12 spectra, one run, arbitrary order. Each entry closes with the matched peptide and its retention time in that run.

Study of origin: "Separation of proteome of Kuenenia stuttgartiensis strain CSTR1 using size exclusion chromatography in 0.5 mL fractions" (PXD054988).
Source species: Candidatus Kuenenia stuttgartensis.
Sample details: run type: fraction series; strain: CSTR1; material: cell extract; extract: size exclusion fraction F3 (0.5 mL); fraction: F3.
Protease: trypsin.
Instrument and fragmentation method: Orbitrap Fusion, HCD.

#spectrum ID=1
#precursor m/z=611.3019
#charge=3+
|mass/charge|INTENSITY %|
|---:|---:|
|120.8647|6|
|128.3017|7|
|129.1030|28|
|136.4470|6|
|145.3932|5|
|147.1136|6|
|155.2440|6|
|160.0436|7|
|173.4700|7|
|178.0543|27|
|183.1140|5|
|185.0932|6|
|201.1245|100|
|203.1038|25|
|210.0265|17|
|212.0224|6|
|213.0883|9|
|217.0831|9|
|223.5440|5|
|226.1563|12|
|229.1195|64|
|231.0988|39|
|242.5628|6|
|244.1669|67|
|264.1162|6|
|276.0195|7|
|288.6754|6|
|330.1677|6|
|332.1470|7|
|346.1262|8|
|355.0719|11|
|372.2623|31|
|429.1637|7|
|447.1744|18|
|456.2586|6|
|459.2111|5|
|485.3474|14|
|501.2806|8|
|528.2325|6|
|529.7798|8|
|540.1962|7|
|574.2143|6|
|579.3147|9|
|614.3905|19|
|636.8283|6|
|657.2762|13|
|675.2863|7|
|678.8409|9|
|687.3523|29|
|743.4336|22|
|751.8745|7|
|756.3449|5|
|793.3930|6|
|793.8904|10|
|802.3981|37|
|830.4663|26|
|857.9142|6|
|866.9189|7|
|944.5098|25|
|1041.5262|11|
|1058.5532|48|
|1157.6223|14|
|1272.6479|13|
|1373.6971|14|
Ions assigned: 147.1136 y1 +K, 244.1669 y2 +P, 372.2623 y3 +K, 485.3474 y4 +I, 614.3905 y5 +E, 743.4336 y6 +E, 830.4663 y7 +S, 944.5098 y8 +N, 1058.5532 y9 +N, 529.7798 y9²⁺, 1157.6223 y10 +V, 579.3147 y10²⁺, 1272.6479 y11 +D, 636.8283 y11²⁺, 1373.6971 y12 +T, 687.3523 y12²⁺, 751.8745 y13²⁺ +E, 802.3981 y14²⁺ +T, 866.9189 y15²⁺ +E, 229.1195 b2 +VE, 330.1677 b3 +T, 459.2111 b4 +E, 675.2863 b6 +TD, 129.1030 y1-H2O, 226.1563 y2-H2O, 1041.5262 y9-NH3, 678.8409 y12-NH3²⁺, 793.3930 y14-H2O²⁺, 793.8904 y14-NH3²⁺, 857.9142 y15-H2O²⁺, 657.2762 b6-H2O, 756.3449 b7-H2O, 201.1245 a2, 203.1038 internal ET-CO, 213.0883 internal ET-H2O, 217.0831 internal TD, 231.0988 internal ET, 332.1470 internal TET, 346.1262 internal ETD, 447.1744 internal TETD
Match: VETETDVNNSEEIKPK - 99%
Recorded at 15.3 min

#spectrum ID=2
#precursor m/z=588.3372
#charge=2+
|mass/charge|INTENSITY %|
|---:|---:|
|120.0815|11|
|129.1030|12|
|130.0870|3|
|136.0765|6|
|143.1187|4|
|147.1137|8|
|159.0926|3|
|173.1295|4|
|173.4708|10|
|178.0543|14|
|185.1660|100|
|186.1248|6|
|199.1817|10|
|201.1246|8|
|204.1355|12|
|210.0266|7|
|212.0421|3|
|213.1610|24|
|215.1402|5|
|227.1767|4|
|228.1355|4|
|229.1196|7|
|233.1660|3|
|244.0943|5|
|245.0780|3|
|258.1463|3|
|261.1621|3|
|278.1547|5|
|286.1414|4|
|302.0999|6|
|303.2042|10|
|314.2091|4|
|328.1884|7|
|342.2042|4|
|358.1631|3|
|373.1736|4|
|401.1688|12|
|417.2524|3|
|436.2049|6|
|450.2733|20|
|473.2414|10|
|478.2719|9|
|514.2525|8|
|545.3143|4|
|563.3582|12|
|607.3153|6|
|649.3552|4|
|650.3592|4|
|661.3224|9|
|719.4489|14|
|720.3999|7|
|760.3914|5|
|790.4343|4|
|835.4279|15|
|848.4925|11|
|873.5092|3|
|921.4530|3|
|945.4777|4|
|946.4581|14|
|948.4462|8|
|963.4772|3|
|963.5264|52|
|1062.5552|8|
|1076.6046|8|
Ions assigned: 147.1137 y1 +K, 204.1355 y2 +G, 303.2042 y3 +V, 450.2733 y4 +F, 563.3582 y5 +I, 719.4489 y7 +GV, 848.4925 y8 +E, 963.5264 y9 +D, 1076.6046 y10 +I, 213.1610 b2 +VI, 328.1884 b3 +D, 514.2525 b5 +EG, 129.1030 y1-H2O, 130.0870 y1-NH3, 186.1248 y2-H2O, 185.1660 a2, 201.1246 internal ID-CO, 229.1196 internal ID, 233.1660 internal IF-CO, 245.0780 internal DE, 261.1621 internal IF, 286.1414 internal EGV, 302.0999 internal DEG, 358.1631 internal IDE, 401.1688 internal DEGV, 417.2524 internal GVIF, 120.0815 immonium F
Match: VIDEGVIFVGK - 99%
Recorded at 25.3 min

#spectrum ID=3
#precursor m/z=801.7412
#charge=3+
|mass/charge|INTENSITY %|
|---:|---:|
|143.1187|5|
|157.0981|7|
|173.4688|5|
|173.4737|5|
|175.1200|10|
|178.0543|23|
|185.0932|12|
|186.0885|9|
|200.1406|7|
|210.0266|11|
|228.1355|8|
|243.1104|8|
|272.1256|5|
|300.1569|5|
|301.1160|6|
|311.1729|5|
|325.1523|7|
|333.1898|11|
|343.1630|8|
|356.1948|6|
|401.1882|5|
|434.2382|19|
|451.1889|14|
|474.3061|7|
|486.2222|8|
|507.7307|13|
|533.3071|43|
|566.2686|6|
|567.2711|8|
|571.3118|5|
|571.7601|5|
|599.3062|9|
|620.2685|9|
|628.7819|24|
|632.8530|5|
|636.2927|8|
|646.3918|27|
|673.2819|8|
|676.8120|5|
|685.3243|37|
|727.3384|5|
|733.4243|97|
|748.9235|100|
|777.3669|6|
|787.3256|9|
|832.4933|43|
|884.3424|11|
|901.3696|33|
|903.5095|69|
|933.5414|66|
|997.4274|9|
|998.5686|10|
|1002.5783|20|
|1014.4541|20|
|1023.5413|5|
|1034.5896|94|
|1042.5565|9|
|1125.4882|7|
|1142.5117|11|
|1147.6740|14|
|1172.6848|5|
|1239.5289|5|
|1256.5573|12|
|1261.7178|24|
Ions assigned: 175.1200 y1 +R, 333.1898 y3 +SA, 434.2382 y4 +T, 533.3071 y5 +V, 646.3918 y6 +I, 733.4243 y7 +S, 832.4933 y8 +V, 933.5414 y9 +T, 1034.5896 y10 +T, 1147.6740 y11 +L, 1261.7178 y12 +N, 185.0932 b2 +SP, 272.1256 b3 +S, 343.1630 b4 +A, 673.2819 b7 +SNE, 787.3256 b8 +N, 901.3696 b9 +N, 1014.4541 b10 +L, 1142.5117 b11 +Q, 1256.5573 b12 +N, 325.1523 b4-H2O, 884.3424 b9-NH3, 997.4274 b10-NH3, 1125.4882 b11-NH3, 1239.5289 b12-NH3, 157.0981 a2, 200.1406 internal NL-CO, 228.1355 internal NL, 243.1104 internal QN, 356.1948 internal NLQ
Match: SPSASNENNLQNLTTVSIVTSAR - 98%
Recorded at 26.6 min

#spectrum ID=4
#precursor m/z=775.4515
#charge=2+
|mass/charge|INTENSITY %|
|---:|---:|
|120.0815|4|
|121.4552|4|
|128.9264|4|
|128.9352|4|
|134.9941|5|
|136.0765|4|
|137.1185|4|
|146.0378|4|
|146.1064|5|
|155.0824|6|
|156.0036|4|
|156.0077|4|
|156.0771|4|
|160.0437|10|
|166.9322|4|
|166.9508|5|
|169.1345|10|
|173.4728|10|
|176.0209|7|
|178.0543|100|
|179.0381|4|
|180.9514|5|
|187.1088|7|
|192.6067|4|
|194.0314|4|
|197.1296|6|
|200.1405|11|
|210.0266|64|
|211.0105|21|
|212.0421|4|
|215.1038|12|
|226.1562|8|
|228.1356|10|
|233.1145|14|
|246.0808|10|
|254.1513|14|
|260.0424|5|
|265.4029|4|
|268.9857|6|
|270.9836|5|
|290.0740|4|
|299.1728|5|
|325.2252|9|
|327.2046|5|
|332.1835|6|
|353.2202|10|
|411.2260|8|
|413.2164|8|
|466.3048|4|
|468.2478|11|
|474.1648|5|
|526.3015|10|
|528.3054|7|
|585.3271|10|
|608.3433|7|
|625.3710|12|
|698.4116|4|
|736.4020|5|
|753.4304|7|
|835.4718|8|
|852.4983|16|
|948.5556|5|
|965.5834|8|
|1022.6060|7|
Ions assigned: 233.1145 y2 +DV, 332.1835 y3 +V, 528.3054 y5 +PV, 585.3271 y6 +G, 698.4116 y7 +I, 228.1356 b2 +NI, 413.2164 b4 +GQ, 526.3015 b5 +I, 625.3710 b6 +V, 753.4304 b7 +Q, 852.4983 b8 +V, 965.5834 b9 +I, 1022.6060 b10 +G, 215.1038 y2-H2O, 608.3433 b6-NH3, 736.4020 b7-NH3, 835.4718 b8-NH3, 948.5556 b9-NH3, 200.1405 a2, 254.1513 internal GPV, 299.1728 internal IGQ, 327.2046 internal VQV, 353.2202 internal GPVV, 411.2260 internal PVVD
Match: NIGQIVQVIGPVVDV - 99%
Recorded at 36.9 min

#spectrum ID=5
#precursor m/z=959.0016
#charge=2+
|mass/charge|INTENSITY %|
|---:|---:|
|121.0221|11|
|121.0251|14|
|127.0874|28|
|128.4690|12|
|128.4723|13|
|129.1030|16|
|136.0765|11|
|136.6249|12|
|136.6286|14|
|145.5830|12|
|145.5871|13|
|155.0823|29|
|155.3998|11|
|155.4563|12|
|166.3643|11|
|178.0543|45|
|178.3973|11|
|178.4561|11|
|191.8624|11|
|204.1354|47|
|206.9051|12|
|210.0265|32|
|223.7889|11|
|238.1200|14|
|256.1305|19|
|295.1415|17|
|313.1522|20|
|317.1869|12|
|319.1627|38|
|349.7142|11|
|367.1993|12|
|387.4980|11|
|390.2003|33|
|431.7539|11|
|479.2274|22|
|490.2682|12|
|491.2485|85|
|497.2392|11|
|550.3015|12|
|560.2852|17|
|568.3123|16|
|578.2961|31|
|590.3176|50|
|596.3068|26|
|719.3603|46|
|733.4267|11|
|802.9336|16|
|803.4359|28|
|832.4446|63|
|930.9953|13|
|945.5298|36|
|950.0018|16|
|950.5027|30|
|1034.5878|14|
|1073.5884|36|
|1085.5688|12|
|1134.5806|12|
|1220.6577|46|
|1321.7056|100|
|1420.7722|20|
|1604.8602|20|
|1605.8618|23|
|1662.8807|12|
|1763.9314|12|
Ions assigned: 204.1354 y2 +GK, 319.1627 y3 +D, 390.2003 y4 +A, 491.2485 y5 +T, 590.3176 y6 +V, 719.3603 y7 +E, 832.4446 y8 +L, 945.5298 y9 +I, 1073.5884 y10 +Q, 1220.6577 y11 +F, 1321.7056 y12 +T, 1420.7722 y13 +V, 1604.8602 y15 +PS, 802.9336 y15²⁺, 155.0823 b2 +GP, 256.1305 b3 +T, 313.1522 b4 +G, 497.2392 b6 +PS, 596.3068 b7 +V, 1085.5688 b11, 129.1030 y1-H2O, 238.1200 b3-H2O, 295.1415 b4-H2O, 479.2274 b6-H2O, 578.2961 b7-H2O, 127.0874 a2, 568.3123 a7, 950.0018 parent-H2O²⁺, 490.2682 internal TFQI, 803.4359 y15²⁺ 13C, 950.5027 parent-H2O²⁺ 13C, 1605.8618 y15 13C
Match: GPTGPSVTFQILEVTADGK - 99%
Recorded at 31.0 min

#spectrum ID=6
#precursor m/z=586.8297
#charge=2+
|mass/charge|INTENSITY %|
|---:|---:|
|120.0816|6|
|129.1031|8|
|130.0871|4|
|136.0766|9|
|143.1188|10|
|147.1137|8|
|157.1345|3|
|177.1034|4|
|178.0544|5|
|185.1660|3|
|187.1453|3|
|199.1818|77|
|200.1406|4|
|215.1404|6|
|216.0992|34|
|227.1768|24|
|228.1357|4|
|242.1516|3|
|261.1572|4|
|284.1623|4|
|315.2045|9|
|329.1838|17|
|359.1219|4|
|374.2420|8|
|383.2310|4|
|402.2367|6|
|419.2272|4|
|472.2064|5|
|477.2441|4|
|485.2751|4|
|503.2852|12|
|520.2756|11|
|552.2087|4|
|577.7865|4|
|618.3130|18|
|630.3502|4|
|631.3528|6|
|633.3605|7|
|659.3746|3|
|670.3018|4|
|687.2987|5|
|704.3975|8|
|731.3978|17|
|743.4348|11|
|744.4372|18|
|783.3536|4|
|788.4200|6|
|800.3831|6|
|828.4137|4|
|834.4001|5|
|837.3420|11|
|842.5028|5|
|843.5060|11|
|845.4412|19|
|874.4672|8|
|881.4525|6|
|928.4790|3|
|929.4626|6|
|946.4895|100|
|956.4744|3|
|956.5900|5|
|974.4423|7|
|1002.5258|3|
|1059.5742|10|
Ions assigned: 147.1137 y1 +K, 374.2420 y3 +NI, 503.2852 y4 +E, 618.3130 y5 +D, 731.3978 y6 +L, 845.4412 y7 +N, 946.4895 y8 +T, 1059.5742 y9 +I, 227.1768 b2 +II, 129.1031 y1-H2O, 130.0871 y1-NH3, 485.2751 y4-H2O, 828.4137 y7-NH3, 928.4790 y8-H2O, 929.4626 y8-NH3, 199.1818 a2, 187.1453 internal IT-CO, 200.1406 internal NL-CO, 215.1404 internal IT, 216.0992 internal TN, 228.1357 internal NL, 329.1838 internal ITN, 359.1219 internal DEN, 472.2064 internal NLDE
Match: IITNLDENIK - 99%
Recorded at 21.0 min

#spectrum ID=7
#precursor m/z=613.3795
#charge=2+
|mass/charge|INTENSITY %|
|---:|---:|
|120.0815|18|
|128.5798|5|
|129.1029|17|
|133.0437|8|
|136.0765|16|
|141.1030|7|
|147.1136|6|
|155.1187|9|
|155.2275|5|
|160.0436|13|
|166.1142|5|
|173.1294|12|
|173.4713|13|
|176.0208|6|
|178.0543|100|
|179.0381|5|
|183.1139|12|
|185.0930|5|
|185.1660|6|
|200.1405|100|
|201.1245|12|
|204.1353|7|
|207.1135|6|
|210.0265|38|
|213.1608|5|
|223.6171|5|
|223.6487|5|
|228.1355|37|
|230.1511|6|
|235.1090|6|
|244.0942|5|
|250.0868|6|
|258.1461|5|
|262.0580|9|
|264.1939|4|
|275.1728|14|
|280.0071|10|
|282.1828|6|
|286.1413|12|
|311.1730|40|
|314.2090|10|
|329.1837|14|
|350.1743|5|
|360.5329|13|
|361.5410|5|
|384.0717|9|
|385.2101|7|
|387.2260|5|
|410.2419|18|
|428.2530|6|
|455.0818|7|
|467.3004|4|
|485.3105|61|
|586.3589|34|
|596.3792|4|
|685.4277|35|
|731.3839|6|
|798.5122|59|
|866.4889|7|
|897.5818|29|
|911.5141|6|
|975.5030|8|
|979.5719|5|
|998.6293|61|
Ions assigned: 147.1136 y1 +K, 204.1353 y2 +G, 275.1728 y3 +A, 485.3105 y5 +PI, 586.3589 y6 +T, 685.4277 y7 +V, 798.5122 y8 +I, 897.5818 y9 +V, 998.6293 y10 +T, 228.1355 b2 +NI, 329.1837 b3 +T, 428.2530 b4 +V, 129.1029 y1-H2O, 258.1461 y3-NH3, 311.1730 b3-H2O, 410.2419 b4-H2O, 200.1405 a2, 173.1294 internal TV-CO, 183.1139 internal TV-H2O, 185.1660 internal VI-CO, 201.1245 internal TV, 213.1608 internal VI, 282.1828 internal PIA, 314.2090 internal ITV
Match: NITVIVTPIAGK - 99%
Recorded at 24.8 min

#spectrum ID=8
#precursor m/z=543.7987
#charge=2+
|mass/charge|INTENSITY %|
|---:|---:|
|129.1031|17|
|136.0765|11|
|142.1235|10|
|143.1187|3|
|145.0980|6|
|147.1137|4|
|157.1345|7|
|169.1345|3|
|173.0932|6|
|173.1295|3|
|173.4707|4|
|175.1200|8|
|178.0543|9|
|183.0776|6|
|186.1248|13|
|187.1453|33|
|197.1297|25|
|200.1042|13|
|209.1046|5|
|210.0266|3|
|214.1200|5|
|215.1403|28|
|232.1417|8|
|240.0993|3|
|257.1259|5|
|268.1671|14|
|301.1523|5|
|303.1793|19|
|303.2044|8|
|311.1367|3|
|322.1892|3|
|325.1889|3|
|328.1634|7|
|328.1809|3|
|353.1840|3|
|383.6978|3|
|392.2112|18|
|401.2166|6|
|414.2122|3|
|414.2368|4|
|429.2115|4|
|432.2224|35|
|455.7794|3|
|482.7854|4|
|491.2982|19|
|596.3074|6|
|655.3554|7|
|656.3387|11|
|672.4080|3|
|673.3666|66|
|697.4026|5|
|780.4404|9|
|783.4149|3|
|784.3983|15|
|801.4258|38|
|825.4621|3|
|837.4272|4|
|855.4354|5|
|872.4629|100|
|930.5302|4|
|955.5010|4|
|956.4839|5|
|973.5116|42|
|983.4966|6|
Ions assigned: 175.1200 y1 +R, 232.1417 y2 +G, 303.1793 y3 +A, 432.2224 y4 +E, 673.3666 y6 +QI, 801.4258 y7 +Q, 401.2166 y7²⁺, 872.4629 y8 +A, 973.5116 y9 +T, 215.1403 b2 +IT, 414.2368 b4 +AQ, 414.2122 y4-H2O, 655.3554 y6-H2O, 656.3387 y6-NH3, 328.1809 y6-H2O²⁺, 783.4149 y7-H2O, 784.3983 y7-NH3, 392.2112 y7-H2O²⁺, 855.4354 y8-NH3, 955.5010 y9-H2O, 956.4839 y9-NH3, 197.1297 b2-H2O, 268.1671 b3-H2O, 187.1453 a2, 145.0980 internal TA-CO, 173.0932 internal TA, 200.1042 internal AQ, 257.1259 internal QQ, 301.1523 internal TAQ, 328.1634 internal AQQ, 429.2115 internal TAQQ
Match: ITAQQIEAGR - 99%
Recorded at 17.5 min

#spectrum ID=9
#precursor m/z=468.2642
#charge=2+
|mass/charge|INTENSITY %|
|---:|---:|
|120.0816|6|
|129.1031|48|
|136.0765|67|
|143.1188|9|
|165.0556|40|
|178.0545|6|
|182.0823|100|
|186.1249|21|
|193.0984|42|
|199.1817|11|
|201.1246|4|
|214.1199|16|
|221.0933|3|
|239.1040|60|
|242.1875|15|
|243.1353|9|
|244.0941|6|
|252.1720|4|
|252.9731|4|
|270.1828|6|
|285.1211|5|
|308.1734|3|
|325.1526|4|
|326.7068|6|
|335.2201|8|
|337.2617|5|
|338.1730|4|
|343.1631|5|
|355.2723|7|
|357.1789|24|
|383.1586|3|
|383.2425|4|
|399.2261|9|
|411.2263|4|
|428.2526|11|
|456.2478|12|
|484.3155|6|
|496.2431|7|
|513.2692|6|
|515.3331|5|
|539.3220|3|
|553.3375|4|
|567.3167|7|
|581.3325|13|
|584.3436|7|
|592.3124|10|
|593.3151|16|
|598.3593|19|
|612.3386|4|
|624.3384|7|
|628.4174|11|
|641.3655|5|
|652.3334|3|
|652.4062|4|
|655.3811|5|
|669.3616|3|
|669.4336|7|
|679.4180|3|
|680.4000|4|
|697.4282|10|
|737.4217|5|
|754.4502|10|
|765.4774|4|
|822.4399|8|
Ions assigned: 182.0823 y1 +Y, 239.1040 y2 +G, 338.1730 y3 +V, 822.4399 y7, 242.1875 b2 +LK, 355.2723 b3 +L, 484.3155 b4 +E, 598.3593 b5 +N, 697.4282 b6 +V, 754.4502 b7 +G, 221.0933 y2-H2O, 337.2617 b3-H2O, 581.3325 b5-NH3, 679.4180 b6-H2O, 680.4000 b6-NH3, 737.4217 b7-NH3, 669.4336 a6, 186.1249 internal NV-CO, 214.1199 internal NV, 243.1353 internal LE, 244.0941 internal EN, 325.1526 internal ENV-H2O, 343.1631 internal ENV, 357.1789 internal LEN, 456.2478 internal LENV, 136.0765 immonium Y
Match: LKLENVGY - 99%
Recorded at 21.8 min

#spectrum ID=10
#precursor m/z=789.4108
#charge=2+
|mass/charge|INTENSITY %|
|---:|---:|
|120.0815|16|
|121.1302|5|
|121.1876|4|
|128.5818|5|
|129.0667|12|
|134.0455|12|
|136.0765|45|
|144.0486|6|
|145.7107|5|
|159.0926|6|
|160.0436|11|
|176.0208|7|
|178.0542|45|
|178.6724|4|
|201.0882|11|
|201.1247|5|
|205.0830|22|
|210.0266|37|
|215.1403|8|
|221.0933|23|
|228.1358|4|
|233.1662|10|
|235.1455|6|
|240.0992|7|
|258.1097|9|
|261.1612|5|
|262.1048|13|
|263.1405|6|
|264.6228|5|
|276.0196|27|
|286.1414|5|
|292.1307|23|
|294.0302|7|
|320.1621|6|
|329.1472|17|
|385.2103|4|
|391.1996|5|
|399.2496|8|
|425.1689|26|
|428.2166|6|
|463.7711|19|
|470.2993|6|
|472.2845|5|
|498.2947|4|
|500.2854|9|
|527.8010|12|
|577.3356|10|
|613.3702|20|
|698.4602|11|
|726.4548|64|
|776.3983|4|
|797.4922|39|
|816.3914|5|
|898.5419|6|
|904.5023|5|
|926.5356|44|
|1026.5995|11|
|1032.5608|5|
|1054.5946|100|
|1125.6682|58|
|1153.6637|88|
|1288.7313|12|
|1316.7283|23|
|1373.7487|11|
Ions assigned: 134.0455 y1 +D, 205.0830 y2 +A, 262.1048 y3 +G, 425.1689 y4 +Y, 500.2854 b4, 613.3702 b5 +L, 726.4548 b6 +I, 797.4922 b7 +A, 399.2496 b7²⁺, 926.5356 b8 +E, 463.7711 b8²⁺, 1054.5946 b9 +Q, 527.8010 b9²⁺, 1153.6637 b10 +V, 577.3356 b10²⁺, 1316.7283 b11 +Y, 1373.7487 b12 +G, 698.4602 a6, 898.5419 a8, 1026.5995 a9, 1125.6682 a10, 1288.7313 a11, 129.0667 internal GA, 201.0882 internal AE, 221.0933 internal YG, 228.1358 internal QV, 235.1455 internal VY-CO, 240.0992 internal EQ-H2O, 258.1097 internal EQ, 263.1405 internal VY, 292.1307 internal YGA, 320.1621 internal VYG, 329.1472 internal AEQ, 391.1996 internal QVY, 428.2166 internal AEQV, 136.0765 immonium Y
Match: TRIELIAEQVYGAD - 99%
Recorded at 30.3 min

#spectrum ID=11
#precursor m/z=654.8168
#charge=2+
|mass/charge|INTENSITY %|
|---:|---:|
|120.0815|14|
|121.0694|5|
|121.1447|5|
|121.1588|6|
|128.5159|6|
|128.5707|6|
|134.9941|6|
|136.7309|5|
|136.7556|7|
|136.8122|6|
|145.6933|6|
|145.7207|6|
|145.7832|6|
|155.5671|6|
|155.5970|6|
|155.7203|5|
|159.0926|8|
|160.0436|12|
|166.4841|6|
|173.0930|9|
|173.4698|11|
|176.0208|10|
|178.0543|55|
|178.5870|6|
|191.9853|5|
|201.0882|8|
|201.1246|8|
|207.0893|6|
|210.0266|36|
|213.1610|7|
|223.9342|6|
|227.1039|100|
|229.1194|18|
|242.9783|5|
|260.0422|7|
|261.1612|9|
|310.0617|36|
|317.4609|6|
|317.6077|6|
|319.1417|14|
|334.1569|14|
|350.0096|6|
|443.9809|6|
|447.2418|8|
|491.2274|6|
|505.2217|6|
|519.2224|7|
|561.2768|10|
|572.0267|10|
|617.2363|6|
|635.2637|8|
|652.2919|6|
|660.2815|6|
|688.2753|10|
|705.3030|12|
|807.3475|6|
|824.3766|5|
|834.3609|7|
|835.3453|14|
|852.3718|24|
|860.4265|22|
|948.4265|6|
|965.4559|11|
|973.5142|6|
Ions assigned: 201.0882 b2 +AE, 519.2224 b5 +NGF, 705.3030 b6 +W, 852.3718 b7 +F, 965.4559 b8 +I, 227.1039 y2-H2O, 688.2753 b6-NH3, 834.3609 b7-H2O, 835.3453 b7-NH3, 948.4265 b8-NH3, 173.0930 a2, 491.2274 a5, 824.3766 a7, 319.1417 internal NGF, 447.2418 internal WFI, 505.2217 internal NGFW, 120.0815 immonium F, 159.0926 immonium W
Match: AENGFWFIVEP - 99%
Recorded at 38.4 min

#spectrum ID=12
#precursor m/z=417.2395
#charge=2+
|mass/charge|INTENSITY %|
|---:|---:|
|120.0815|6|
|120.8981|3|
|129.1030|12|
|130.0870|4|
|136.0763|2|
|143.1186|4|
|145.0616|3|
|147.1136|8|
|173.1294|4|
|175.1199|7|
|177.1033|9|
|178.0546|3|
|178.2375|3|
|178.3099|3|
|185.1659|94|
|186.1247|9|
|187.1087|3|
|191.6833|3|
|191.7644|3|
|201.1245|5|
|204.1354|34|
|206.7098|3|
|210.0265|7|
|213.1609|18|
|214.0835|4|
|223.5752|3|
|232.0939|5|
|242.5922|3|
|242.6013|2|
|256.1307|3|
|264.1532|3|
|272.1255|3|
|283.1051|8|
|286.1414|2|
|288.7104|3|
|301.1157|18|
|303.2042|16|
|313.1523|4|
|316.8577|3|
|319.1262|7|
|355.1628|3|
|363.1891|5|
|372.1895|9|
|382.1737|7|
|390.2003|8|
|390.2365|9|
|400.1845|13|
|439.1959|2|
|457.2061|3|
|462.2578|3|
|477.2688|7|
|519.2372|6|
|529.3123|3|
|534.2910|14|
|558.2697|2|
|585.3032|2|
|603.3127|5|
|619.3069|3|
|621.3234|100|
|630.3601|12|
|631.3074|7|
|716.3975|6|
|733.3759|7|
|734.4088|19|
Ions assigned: 147.1136 y1 +K, 204.1354 y2 +G, 303.2042 y3 +V, 390.2365 y4 +S, 477.2688 y5 +S, 534.2910 y6 +G, 621.3234 y7 +S, 734.4088 y8 +L, 213.1609 b2 +VL, 129.1030 y1-H2O, 130.0870 y1-NH3, 186.1247 y2-H2O, 187.1087 y2-NH3, 603.3127 y7-H2O, 716.3975 y8-H2O, 185.1659 a2, 145.0616 internal SG, 173.1294 internal LS-CO, 201.1245 internal LS, 214.0835 internal SGS-H2O, 232.0939 internal SGS, 319.1262 internal SGSS
Match: VLSGSSVGK - 99%
Recorded at 13.2 min